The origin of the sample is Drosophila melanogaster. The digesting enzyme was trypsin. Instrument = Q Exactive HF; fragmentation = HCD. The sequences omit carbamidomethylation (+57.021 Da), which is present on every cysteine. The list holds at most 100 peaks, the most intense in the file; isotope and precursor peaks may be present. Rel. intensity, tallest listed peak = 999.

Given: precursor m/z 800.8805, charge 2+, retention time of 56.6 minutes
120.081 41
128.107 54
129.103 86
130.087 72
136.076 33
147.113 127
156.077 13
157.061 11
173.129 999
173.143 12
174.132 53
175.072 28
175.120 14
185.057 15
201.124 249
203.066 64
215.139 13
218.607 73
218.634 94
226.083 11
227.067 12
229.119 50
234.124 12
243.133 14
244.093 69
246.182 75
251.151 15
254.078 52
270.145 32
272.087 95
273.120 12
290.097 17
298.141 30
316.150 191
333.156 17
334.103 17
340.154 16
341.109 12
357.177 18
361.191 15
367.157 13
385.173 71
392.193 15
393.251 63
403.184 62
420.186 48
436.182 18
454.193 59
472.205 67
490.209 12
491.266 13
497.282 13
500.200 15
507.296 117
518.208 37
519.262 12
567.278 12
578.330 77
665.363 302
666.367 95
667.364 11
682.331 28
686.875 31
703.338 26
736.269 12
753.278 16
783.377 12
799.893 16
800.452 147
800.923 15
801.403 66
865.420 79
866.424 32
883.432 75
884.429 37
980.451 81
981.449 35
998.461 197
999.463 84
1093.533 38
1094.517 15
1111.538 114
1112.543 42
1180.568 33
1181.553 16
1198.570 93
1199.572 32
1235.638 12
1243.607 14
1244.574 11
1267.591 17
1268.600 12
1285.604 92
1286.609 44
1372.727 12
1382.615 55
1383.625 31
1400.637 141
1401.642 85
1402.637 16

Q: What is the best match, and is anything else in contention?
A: SIDSSLDW[Dioxidation]SANFVK
Assignment confidence: highly likely, 90%

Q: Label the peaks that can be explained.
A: 147.11 y(1), 246.18 y(2), 393.25 y(3), 507.30 y(4), 578.33 y(5), 665.36 y(6), 883.43 y(7), 998.46 y(8), 1111.54 y(9), 1198.57 y(10), 1285.60 y(11), 1400.64 y(12), 201.12 b(2), 316.15 b(3), 403.18 b(4), 490.21 b(5), 129.10 y(1)-H2O, 130.09 y(1)-NH3, 865.42 y(7)-H2O, 980.45 y(8)-H2O, 1093.53 y(9)-H2O, 1094.52 y(9)-NH3, 1180.57 y(10)-H2O, 1181.55 y(10)-NH3, 1267.59 y(11)-H2O, 1382.62 y(12)-H2O, 298.14 b(3)-H2O, 385.17 b(4)-H2O, 472.21 b(5)-H2O, 173.13 a(2), 157.06 internal-SS-H2O, 175.07 internal-SS, 185.06 internal-DS-H2O, 203.07 internal-DS, 229.12 internal-ID, 272.09 internal-DSS-H2O, 273.12 internal-SAN, 290.10 internal-DSS, 333.16 internal-ANF, 334.10 internal-DW[Dioxidation], 361.19 internal-NFV, 420.19 internal-SANF, 120.08 Imm-F, 174.13 a(2) isotope, 666.37 y(6) isotope, 866.42 y(7)-H2O isotope, 884.43 y(7) isotope, 981.45 y(8)-H2O isotope, 999.46 y(8) isotope, 1112.54 y(9) isotope, 1199.57 y(10) isotope, 1268.60 y(11)-H2O isotope, 1286.61 y(11) isotope, 1383.63 y(12)-H2O isotope, 1401.64 y(12) isotope, 1402.64 y(12) 2nd isotope

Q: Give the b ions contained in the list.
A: b2, b3, b4 and b5.

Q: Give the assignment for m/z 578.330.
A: The peak at m/z 578.330 is the ion y(5), which here means the last 5 residues (ANFVK), charge 1+.